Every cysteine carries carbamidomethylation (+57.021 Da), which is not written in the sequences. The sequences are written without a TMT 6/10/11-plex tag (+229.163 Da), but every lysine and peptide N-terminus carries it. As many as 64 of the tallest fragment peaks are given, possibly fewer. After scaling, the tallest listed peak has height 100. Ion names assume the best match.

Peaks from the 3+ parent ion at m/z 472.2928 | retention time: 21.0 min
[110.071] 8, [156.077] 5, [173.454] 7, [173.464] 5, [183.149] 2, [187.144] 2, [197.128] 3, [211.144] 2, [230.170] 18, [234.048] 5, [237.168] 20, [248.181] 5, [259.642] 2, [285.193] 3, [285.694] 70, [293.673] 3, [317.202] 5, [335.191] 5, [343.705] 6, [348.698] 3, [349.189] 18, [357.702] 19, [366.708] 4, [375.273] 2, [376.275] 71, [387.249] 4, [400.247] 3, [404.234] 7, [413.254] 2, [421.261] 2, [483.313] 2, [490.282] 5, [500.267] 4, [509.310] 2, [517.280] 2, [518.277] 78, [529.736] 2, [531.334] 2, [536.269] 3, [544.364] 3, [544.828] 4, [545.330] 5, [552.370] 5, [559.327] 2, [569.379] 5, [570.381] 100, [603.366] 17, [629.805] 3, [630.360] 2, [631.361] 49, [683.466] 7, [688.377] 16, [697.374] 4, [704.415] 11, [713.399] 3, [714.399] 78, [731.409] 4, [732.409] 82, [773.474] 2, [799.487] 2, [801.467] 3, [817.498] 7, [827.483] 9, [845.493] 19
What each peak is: 376.275 is y1+; 237.168 is y2++; 570.381 is y3+; 285.694 is y3++; 683.466 is y4+; 317.202 is b1+; 404.234 is b2+; 518.277 is b3+; 631.361 is b4+; 732.409 is b5+; 845.493 is b6+; 552.370 is y3-H2O+; 500.267 is b3-H2O+; 714.399 is b5-H2O+; 827.483 is b6-H2O+; 490.282 is a3+; 603.366 is a4+; 704.415 is a5+; 817.498 is a6+; 183.149 is int(LP-CO); 211.144 is int(LP); 230.170 is tag ion
Candidate: SSNLTLPPK
How sure: 99%
Also possible: n/a
Chemical formula: C58[13C]8H113N13[15N]2O18; Calculated monoisotopic mass: 1413.8597 Da; Intensity explained: 79%; Species: Homo sapiens; Measured neutral mass: 1413.857 Da

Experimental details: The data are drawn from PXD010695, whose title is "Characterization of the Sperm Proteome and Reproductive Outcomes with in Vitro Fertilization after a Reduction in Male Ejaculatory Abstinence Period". The sample is from Homo sapiens. Sample conditions: material: sperm from semen; clinical group: normal. enzyme=trypsin. Fragment spectra were generated by HCD and measured on Orbitrap Fusion.